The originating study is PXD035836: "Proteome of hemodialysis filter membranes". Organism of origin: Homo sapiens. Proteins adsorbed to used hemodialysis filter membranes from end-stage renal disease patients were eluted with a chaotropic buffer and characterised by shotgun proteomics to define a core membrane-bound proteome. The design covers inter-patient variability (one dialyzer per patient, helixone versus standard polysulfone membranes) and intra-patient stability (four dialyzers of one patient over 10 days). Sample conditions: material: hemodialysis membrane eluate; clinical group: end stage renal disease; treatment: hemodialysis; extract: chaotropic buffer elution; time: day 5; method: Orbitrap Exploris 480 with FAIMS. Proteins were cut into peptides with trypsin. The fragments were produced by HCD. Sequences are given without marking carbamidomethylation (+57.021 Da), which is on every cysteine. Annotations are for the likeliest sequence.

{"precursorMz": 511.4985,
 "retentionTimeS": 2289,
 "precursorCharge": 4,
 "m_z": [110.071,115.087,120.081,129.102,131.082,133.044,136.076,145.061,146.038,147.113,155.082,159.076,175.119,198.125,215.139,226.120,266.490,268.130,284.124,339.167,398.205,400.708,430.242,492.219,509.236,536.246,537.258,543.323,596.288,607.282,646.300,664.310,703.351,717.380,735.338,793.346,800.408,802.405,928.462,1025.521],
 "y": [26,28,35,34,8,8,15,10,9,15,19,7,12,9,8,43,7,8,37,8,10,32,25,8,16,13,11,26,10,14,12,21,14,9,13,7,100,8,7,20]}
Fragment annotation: internal TG-CO = 131.082 | C(cam) immonium = 133.044 | internal GP = 155.082 | internal TG = 159.076 | y1+ = 175.119 | a3+ = 198.125 | internal LT = 215.139 | b3+ = 226.120 | internal GPP(ox) = 268.130 | internal PGE = 284.124 | b4+ = 339.167 | y7++ = 400.708 | y4+ = 430.242 | internal PGEPQ = 509.236 | internal PP(ox)GPNG = 536.246 | y5+ = 543.323 | internal PQPCL = 596.288 | b7+ = 607.282 | b8-H2O+ = 646.300 | b8+ = 664.310 | y6+ = 703.351 | b9+ = 735.338 | y7+ = 800.408 | y8+ = 928.462 | y9+ = 1025.521
Putative peptide: AGPP(ox)GPNGAPGEPQPCLTGPR
Match confidence: possible, 60%
Other possibilities: another sequence or form (possible, 40%)